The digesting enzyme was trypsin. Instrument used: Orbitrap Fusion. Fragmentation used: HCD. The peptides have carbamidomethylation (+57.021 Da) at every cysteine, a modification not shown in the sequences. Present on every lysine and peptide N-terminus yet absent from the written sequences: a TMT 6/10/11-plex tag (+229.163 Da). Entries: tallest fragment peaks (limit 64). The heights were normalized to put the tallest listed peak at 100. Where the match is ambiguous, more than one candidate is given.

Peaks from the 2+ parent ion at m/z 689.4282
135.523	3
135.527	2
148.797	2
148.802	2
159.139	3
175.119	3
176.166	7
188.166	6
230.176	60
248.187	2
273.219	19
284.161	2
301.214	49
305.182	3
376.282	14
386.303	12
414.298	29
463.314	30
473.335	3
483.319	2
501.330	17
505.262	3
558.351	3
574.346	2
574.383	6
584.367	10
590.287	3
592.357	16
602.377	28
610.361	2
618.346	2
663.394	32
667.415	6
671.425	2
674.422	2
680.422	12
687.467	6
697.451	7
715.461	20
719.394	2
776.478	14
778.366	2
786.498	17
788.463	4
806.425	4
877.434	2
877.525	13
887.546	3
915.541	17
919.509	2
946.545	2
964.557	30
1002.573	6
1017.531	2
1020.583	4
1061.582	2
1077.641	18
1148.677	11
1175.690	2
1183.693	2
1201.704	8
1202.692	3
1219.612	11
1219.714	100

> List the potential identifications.
AISTIAESK 99%

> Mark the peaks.
273.22 (a1); 301.21 (b1); 376.28 (y1); 386.30 (a2); 414.30 (b2); 463.31 (y2); 473.34 (a3); 483.32 (b3-H2O); 501.33 (b3); 574.35 (y3-H2O); 574.38 (a4); 584.37 (b4-H2O); 592.36 (y3); 602.38 (b4); 663.39 (y4); 680.42 (precursor-H2O(2+)); 687.47 (a5); 697.45 (b5-H2O); 715.46 (b5); 776.48 (y5); 786.50 (b6); 877.53 (y6); 887.55 (a7); 915.54 (b7); 946.55 (y7-H2O); 964.56 (y7); 1002.57 (b8); 1077.64 (y8)

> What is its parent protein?
Glutamate decarboxylase alpha (gadA, P58228), residues 22 to 30.

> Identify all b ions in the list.
b1, b2, b3, b4, b5, b6, b7 and b8.

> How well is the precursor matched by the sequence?
The theoretical value, m/z 689.4213, yields a relative error of +10.0 ppm.

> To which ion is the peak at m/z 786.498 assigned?
The m/z 786.498 peak is b6, meaning the first 6 residues (AISTIA), charge 1+.